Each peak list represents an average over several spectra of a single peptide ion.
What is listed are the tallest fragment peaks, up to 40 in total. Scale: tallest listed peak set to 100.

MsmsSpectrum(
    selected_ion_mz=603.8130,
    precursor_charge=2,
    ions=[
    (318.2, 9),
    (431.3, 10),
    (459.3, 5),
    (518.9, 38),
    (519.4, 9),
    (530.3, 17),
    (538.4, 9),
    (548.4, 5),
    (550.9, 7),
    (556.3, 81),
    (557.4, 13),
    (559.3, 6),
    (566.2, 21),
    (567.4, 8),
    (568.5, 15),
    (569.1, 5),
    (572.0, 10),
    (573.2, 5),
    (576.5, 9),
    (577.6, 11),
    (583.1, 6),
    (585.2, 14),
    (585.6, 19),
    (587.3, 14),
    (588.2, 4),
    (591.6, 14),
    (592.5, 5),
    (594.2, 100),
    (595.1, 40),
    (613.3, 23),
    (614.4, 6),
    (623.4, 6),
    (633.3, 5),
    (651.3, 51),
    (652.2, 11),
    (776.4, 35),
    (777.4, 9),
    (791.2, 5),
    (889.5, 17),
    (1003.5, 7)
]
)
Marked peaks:
m/z 318.2: b(3)+
m/z 431.3: b(4)+
m/z 459.3: y(5)+
m/z 518.9: y(10)++
m/z 556.3: y(6)+
m/z 557.4: y(6)+ M+1
m/z 566.2: a(5)+ or y(11)-H2O++
m/z 594.2: b(5)+
m/z 613.3: y(7)+
m/z 614.4: y(7)+ M+1
m/z 623.4: a(6)+
m/z 633.3: b(6)-H2O+
m/z 651.3: b(6)+
m/z 652.2: b(6)+ M+1
m/z 776.4: y(8)+
m/z 777.4: y(8)+ M+1
m/z 889.5: y(9)+
m/z 1003.5: b(10)+
Match: GIM(ox)LYGPPGTGK
Match probability: 98%
Mods: oxidation on M3
Chemical formula: C54H87N13O16S
Calculated mass: 1205.6114 Da
Matched intensity: 65%
Cleavages seen: 7 of 11
From protein: 26S proteasome regulatory subunit 7 homolog (rpt1, O42931)
Protein positions: 215-226
Order not fixed by the main ion series: G1-I2, P8-T10, G11-K12

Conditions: The sample was taken from Schizosaccharomyces pombe. Peptides were fragmented with CID. MS2 resolution: low (0.5 m/z tolerance).